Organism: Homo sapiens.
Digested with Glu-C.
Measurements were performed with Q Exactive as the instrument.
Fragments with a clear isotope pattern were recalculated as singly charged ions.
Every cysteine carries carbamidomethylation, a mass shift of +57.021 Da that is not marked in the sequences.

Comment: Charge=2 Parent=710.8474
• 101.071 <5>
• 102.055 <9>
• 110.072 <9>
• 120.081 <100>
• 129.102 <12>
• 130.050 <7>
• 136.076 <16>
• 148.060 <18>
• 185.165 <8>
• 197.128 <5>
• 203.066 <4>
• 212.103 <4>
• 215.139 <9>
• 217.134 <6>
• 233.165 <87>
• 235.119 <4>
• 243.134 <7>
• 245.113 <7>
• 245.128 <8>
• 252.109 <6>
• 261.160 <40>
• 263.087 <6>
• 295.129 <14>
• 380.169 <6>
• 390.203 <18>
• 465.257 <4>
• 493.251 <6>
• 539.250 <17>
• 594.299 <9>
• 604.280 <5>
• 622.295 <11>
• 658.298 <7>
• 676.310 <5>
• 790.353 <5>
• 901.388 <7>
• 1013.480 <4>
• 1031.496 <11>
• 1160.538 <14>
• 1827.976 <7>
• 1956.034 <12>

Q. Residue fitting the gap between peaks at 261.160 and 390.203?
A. Here the gap is 129.043, a match for glutamate (E) with its residue mass of 129.043.

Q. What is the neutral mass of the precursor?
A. 1419.680 Da, which is the difference m/z − 1.00728 multiplied by 2.

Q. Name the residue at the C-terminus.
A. Glutamate, written E.

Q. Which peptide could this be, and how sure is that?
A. FLEIQNHPFFE
Estimated probability: 0.99

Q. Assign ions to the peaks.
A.
* 148.060 = y1
* 295.129 = y2
* 539.250 = y4
* 676.310 = y5
* 790.353 = y6
* 1031.496 = y8
* 1160.538 = y9
* 261.160 = b2
* 390.203 = b3
* 130.050 = y1-H2O
* 658.298 = y5-H2O
* 901.388 = y7-NH3
* 1013.480 = y8-H2O
* 233.165 = a2
* 215.139 = internal LE-CO
* 217.134 = internal PF-CO
* 235.119 = internal HP
* 243.134 = internal LE
* 245.128 = internal PF
* 252.109 = internal NH
* 380.169 = internal QNH
* 493.251 = internal IQNH
* 101.071 = immonium Q
* 102.055 = immonium E
* 110.072 = immonium H
* 120.081 = immonium F

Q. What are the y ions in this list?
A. y1, y2, y4, y5, y6, y8 and y9.

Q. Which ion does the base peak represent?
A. m/z 120.081 corresponds to immonium F, i.e. the immonium ion of phenylalanine.